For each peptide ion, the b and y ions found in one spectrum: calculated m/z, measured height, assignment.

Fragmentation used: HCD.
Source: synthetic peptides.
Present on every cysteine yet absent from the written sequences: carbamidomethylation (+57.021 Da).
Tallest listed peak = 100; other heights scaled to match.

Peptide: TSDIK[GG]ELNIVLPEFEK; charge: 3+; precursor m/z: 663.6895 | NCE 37
147.113 7 y1
189.087 10 b2
276.155 7 y2
304.114 19 b3
325.163 7 y5²⁺
417.198 4 b4
423.224 29 y3
552.266 8 y4
564.798 2 b9²⁺
649.319 100 y5
659.336 5 b5
762.403 41 y6
788.378 6 b6
861.472 27 y7
901.463 7 b7
974.556 5 y8
1015.505 9 b8
1088.599 5 y9
1128.589 4 b9
1201.683 1 y10
1330.725 1 y11

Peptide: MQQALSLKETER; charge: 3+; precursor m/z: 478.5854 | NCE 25
175.119 3 y1
260.106 23 b2
331.677 3 y5²⁺
388.165 2 b3
388.219 2 y6²⁺
405.209 4 y3
431.735 7 y7²⁺
459.202 2 b4
488.277 8 y8²⁺
523.796 79 y9²⁺
534.252 8 y4
587.825 100 y10²⁺
651.854 44 y11²⁺
662.347 6 y5
775.431 2 y6
862.463 5 y7
900.497 1 b8
975.547 2 y8
1046.584 2 y9

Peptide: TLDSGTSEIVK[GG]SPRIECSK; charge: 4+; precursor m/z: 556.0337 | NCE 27
147.113 5 y1
215.139 28 b2
234.145 2 y2
330.166 8 b3
394.175 2 y3
439.903 6 y10³⁺
445.232 2 y7²⁺
474.219 1 b5
477.598 7 y11³⁺
488.748 19 y8²⁺
549.622 6 y13³⁺
575.267 4 b6
583.305 6 y14³⁺
602.312 12 y15³⁺
609.817 55 y9²⁺
623.320 2 b11²⁺
631.323 13 y16³⁺
659.351 100 y10²⁺
662.299 2 b7
669.665 47 y17³⁺
707.360 6 y18³⁺
715.893 69 y11²⁺
780.414 31 y12²⁺
791.342 7 b8
823.930 56 y13²⁺
874.454 13 y14²⁺
889.456 4 y7
902.965 18 y15²⁺
946.481 5 y16²⁺
976.488 6 y8
1003.994 2 y17²⁺
1218.626 2 y9

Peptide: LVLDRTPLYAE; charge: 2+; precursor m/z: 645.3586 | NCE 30
148.060 62 y1
213.160 57 b2
219.098 100 y2
326.244 3 b3
349.713 2 b6²⁺
382.161 17 y3
398.240 8 b7²⁺
454.782 9 b8²⁺
536.313 13 b9²⁺
571.832 6 b10²⁺
592.298 10 y5
597.372 7 b5
698.420 17 b6
795.472 6 b7
849.446 8 y7
908.556 98 b8
964.473 20 y8
1071.620 78 b9
1077.557 96 y9
1142.657 23 b10
1176.626 6 y10